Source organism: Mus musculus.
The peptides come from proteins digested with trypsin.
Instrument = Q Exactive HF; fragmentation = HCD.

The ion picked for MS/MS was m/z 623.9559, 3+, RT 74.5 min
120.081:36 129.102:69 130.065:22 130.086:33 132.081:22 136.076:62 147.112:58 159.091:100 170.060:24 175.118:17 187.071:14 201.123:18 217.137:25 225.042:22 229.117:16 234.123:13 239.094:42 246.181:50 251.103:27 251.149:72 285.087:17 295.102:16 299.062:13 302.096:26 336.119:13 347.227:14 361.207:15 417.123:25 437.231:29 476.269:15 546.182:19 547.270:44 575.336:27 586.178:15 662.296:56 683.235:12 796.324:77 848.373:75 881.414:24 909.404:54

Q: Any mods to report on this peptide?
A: None.

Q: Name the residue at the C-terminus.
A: Lysine, written K.

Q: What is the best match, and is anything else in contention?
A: LHWEDDIIWDGEDVK
Estimated probability: 99%
Alternative assignments: nothing close

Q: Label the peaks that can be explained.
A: 147.11 is y1, 246.18 is y2, 361.21 is y3, 547.27 is y5, 662.30 is y6, 848.37 is y7, 251.15 is b2, 437.23 is b3, 796.32 is b6, 909.40 is b7, 129.10 is y1-H2O, 130.09 is y1-NH3, 881.41 is a7, 187.07 is internal-GE, 201.12 is internal-DI-CO, 229.12 is internal-DI, 302.10 is internal-DGE, 417.12 is internal-DGED, 546.18 is internal-WEDD, 159.09 is imm(W)

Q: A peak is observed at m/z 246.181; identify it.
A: The peak at m/z 246.181 is assigned to y2, which represents the last 2 residues (VK), charge 1+.

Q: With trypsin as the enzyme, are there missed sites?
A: No, none.

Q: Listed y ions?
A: y1, y2, y3, y5, y6 and y7.